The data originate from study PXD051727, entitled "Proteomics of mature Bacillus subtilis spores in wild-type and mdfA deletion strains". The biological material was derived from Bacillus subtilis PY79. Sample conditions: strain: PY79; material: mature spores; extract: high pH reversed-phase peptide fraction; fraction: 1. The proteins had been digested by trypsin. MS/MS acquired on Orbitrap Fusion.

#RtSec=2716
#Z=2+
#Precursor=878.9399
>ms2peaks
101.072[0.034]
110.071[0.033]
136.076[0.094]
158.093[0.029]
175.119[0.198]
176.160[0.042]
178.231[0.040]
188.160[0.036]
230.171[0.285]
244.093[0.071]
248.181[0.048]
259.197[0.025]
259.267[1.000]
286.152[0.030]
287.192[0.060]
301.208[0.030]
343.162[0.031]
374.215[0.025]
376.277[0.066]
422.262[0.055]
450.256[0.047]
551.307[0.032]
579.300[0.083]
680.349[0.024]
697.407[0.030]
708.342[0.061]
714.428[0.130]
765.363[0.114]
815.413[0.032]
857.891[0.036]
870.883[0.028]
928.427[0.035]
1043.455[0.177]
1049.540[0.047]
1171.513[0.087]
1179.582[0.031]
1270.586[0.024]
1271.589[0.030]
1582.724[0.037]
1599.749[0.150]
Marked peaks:
ion	m/z
y1	175.119
y3	374.215
y6	714.428
y9	1049.540
b1	287.192
b2	450.256
b3	579.300
b4	708.342
b5	765.363
b6	928.427
b7	1043.455
b8	1171.513
b9	1270.586
y1-NH3	158.093
y2-NH3	286.152
y6-NH3	697.407
a1	259.197
a2	422.262
a3	551.307
a4	680.349
internal DQV	343.162
immonium Q	101.072
immonium Y	136.076
tag ion	230.171
b9 13C	1271.589
Putative peptide: [+229.1629]-GYEEGYDQVIAQR (very strong, 99%)
Mods: a TMT 6/10/11-plex tag on the N-terminus | Backbone bonds with an ion: 11 of 12 | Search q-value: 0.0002 | Protein's organism: Bacillus subtilis